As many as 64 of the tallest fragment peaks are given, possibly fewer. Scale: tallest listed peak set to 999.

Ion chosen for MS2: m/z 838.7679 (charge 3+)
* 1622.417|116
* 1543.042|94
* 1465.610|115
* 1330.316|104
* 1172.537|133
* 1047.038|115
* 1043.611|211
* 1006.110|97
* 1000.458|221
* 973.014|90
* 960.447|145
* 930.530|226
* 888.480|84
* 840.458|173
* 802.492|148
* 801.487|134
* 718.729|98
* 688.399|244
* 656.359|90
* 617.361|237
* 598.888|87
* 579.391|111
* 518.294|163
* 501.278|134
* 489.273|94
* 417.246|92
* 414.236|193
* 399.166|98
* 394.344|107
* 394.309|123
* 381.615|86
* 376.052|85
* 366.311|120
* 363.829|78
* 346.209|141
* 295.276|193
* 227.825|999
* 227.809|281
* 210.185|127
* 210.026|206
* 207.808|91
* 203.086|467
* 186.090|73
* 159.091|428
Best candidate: ATIQADM[Oxidation]VNPDWLIEIAVTAAQK (confidence 0.99)
Molecular formula: C111H180N28O36S; Theoretical neutral mass: 2513.2836 Da; Share of listed intensity explained: 33%; Measured neutral mass: 2513.282 Da
Fragment assignments: [(159.09, "imm. W"), (346.21, "y(3)"), (399.17, "internal PDW"), (414.24, "b(4)"), (417.25, "y(4)"), (518.29, "y(5)"), (617.36, "y(6)"), (688.40, "y(7)"), (801.49, "y(8)"), (930.53, "y(9)"), (960.45, "b(9)"), (1043.61, "y(10)"), (1172.54, "b(11)")]

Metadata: The protein sample was treated with trypsin for digestion. MS used: Orbitrap Exploris 240.